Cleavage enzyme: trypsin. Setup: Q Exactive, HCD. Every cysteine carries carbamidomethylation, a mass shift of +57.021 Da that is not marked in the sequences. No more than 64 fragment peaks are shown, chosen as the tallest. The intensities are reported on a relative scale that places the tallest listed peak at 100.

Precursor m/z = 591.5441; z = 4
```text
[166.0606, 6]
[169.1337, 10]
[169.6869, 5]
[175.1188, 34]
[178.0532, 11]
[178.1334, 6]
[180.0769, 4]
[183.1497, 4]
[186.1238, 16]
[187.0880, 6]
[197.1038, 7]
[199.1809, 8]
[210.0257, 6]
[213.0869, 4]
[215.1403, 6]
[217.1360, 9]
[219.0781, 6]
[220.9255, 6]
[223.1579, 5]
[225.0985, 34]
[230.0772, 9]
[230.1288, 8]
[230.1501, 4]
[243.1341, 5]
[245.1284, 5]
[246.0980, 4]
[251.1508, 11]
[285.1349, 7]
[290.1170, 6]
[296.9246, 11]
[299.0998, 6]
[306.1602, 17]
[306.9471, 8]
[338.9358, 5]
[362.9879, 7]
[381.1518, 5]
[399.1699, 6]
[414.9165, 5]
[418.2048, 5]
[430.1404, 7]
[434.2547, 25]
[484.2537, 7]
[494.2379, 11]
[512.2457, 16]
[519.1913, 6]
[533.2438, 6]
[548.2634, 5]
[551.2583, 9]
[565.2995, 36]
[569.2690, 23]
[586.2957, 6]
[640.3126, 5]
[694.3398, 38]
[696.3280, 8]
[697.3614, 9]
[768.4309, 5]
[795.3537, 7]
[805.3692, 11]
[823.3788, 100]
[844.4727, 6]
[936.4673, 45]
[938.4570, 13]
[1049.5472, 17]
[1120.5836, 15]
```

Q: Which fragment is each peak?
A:
| m/z | ion |
|---|---|
| 175.1188 | y(1)+ |
| 306.1602 | y(2)+ |
| 434.2547 | y(3)+ |
| 565.2995 | y(4)+ |
| 694.3398 | y(5)+ |
| 823.3788 | y(6)+ |
| 936.4673 | y(7)+ |
| 1049.5472 | y(8)+ |
| 1120.5836 | y(9)+ |
| 225.0985 | b(2)+ |
| 512.2457 | b(5)+ |
| 569.2690 | b(6)+ |
| 285.1349 | b(6)++ |
| 697.3614 | b(7)+ |
| 548.2634 | y(4)-NH3+ |
| 805.3692 | y(6)-H2O+ |
| 381.1518 | b(4)-H2O+ |
| 494.2379 | b(5)-H2O+ |
| 551.2583 | b(6)-H2O+ |
| 197.1038 | a(2)+ |
| 484.2537 | a(5)+ |
| 186.1238 | int. GK |
| 215.1403 | int. IE-CO |
| 219.0781 | int. SM |
| 230.0772 | int. ND |
| 243.1341 | int. IE |
| 290.1170 | int. SMA |

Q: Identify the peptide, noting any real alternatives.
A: HSSSLGKVNDSMALIEEMKMR [confident, 99%]

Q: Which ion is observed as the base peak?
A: You are looking at y(6)+ at m/z 823.3788, which corresponds to the last 6 residues (EEMKMR), charge 1+.

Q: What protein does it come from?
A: Pentacotripeptide-repeat region of PRORP domain-containing protein (LtaPh_2017200, A0A640KET7, Leishmania tarentolae), residues 248 to 268.

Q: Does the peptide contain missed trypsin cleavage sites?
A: 2: after K7 and K19.